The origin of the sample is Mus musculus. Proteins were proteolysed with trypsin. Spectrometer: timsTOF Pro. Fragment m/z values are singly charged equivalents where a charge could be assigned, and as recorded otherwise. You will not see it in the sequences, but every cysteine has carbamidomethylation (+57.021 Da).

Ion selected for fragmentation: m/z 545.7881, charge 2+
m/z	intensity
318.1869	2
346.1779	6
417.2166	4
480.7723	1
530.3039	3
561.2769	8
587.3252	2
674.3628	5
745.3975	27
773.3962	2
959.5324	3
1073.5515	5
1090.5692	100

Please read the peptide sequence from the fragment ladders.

Precursor neutral mass is 1089.562 Da (m/z 545.7881, charge state 2+).

y series (read from the C-terminus; start 19.018, water plus a proton):
y 561.2769: +542.2591 = an unassigned stretch
y 674.3628: +113.0859 = L/I
y 745.3975: +71.0347 = A
y 959.5324: +214.1349 = tentatively L/I + T, order unknown
What is left from the last y ion to MH+: 131.04 = M

b series, N-terminal end first, starting from the mass of a proton (1.007):
b 346.1779: +345.1706 = an unassigned stretch
b 417.2166: +71.0387 = A
b 530.3039: +113.0873 = L/I
b 587.3252: +57.0213 = G
b 773.3962: +186.0710 = W
Difference between MH+ less water and the last b ion: 299.16 = tentatively L/I + W, order unknown

Combined: M(214.1349 Da)ALGW(299.16 Da). These steps give only the mass of each gap. I and L are not distinguished.

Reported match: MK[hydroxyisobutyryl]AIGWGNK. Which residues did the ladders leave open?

Gap 214.1349 -> K[hydroxyisobutyryl] (214.132)
Gap 299.16 -> GNK (299.159)
Total: 1089.564 Da calculated, 1089.562 Da from the precursor.

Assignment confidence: 90%
Matched peaks: a2 at 318.19 | b2 at 346.18 | b3 at 417.22 | b4 at 530.30 | y5 at 561.28 | b5 at 587.33 | y6 at 674.36 | y7 at 745.40 | b6 at 773.40 | y8 at 959.53 | parent at 1090.57